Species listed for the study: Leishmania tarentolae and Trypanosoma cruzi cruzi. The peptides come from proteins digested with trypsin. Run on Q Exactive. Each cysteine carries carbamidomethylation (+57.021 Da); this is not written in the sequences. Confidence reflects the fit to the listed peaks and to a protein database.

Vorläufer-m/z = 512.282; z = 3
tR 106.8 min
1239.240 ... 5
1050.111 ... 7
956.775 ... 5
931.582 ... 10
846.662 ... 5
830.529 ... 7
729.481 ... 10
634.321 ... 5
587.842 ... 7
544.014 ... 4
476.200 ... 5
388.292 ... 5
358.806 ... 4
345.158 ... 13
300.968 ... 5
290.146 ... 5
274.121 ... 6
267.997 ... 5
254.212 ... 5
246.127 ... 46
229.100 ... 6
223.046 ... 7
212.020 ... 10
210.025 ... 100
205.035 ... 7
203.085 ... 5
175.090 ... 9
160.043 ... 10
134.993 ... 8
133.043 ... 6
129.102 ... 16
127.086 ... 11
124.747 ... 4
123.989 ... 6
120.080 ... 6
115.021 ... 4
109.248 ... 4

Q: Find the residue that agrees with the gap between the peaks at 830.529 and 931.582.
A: A difference of 101.053 is observed; it matches threonine (T), residue mass 101.048.

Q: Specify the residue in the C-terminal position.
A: Lysine, K.

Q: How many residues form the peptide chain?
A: Its length is 13 residues.

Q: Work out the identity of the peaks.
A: y3 +KLK 388.292, y6 +DLL 729.481, y7 +T 830.529, y8 +T 931.582, b2 +CI 274.121, b3 +A 345.158, b4 +M 476.200, y1-H2O 129.102, a1 133.043, a2 246.127

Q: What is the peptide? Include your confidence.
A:
1. CIAMQTTDLLKLK (0.99)